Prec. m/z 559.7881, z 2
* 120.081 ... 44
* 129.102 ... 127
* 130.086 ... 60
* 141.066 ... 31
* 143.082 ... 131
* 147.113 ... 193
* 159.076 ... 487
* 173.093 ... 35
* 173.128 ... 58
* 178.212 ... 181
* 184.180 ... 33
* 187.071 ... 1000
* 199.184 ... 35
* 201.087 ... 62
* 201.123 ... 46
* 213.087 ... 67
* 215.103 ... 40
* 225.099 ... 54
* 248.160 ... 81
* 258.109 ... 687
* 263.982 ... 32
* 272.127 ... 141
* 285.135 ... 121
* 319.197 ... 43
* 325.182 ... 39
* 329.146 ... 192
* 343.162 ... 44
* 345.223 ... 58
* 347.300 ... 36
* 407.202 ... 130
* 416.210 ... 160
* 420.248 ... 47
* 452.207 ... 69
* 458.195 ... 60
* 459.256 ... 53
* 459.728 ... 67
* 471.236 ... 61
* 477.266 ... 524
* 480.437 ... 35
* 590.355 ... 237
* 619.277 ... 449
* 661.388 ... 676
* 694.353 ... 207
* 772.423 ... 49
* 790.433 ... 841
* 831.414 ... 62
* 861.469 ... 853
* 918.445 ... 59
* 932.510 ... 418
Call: DAAAEALGTATK
P(correct): 99%
Modified residues: none
Formula: C46H79N13O19
Precursor mass error: +0.1 ppm
Share of listed intensity explained: 76%
Cleavages seen: 10 of 11
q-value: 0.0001
Precursor neutral mass: 1117.562 Da
Order not fixed by the main ion series: D1-A2
Peak assignments:
* 120.081 ... 44 <n/a>
* 129.102 ... 127 <y1-H2O>
* 130.086 ... 60 <y1-NH3>
* 141.066 ... 31 <n/a>
* 143.082 ... 131 <int. AA>
* 147.113 ... 193 <y1>
* 159.076 ... 487 <a2>
* 173.093 ... 35 <int. TA>
* 173.128 ... 58 <n/a>
* 178.212 ... 181 <n/a>
* 184.180 ... 33 <n/a>
* 187.071 ... 1000 <b2>
* 199.184 ... 35 <n/a>
* 201.087 ... 62 <int. AE>
* 201.123 ... 46 <n/a>
* 213.087 ... 67 <n/a>
* 215.103 ... 40 <n/a>
* 225.099 ... 54 <n/a>
* 248.160 ... 81 <y2>
* 258.109 ... 687 <b3>
* 263.982 ... 32 <n/a>
* 272.127 ... 141 <int. AAE>
* 285.135 ... 121 <n/a>
* 319.197 ... 43 <y3>
* 325.182 ... 39 <n/a>
* 329.146 ... 192 <b4>
* 343.162 ... 44 <int. AAAE>
* 345.223 ... 58 <n/a>
* 347.300 ... 36 <n/a>
* 407.202 ... 130 <n/a>
* 416.210 ... 160 <n/a>
* 420.248 ... 47 <y4>
* 452.207 ... 69 <n/a>
* 458.195 ... 60 <b5>
* 459.256 ... 53 <y5-H2O>
* 459.728 ... 67 <n/a>
* 471.236 ... 61 <n/a>
* 477.266 ... 524 <y5>
* 480.437 ... 35 <n/a>
* 590.355 ... 237 <y6>
* 619.277 ... 449 <n/a>
* 661.388 ... 676 <y7>
* 694.353 ... 207 <n/a>
* 772.423 ... 49 <y8-H2O>
* 790.433 ... 841 <y8>
* 831.414 ... 62 <n/a>
* 861.469 ... 853 <y9>
* 918.445 ... 59 <n/a>
* 932.510 ... 418 <y10>

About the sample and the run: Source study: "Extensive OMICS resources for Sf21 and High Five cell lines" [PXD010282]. The study covers Spodoptera frugiperda and Trichoplusia ni. The sample: strain: High Five; material: cells; extract: tryptic peptides, high pH reversed-phase prefractionated; method: MaxQuant Andromeda peak list, HCD FTMS. The proteins were cleaved with trypsin. The peak lists were processed by MaxQuant, which moves fragments of known charge to their 1+ m/z.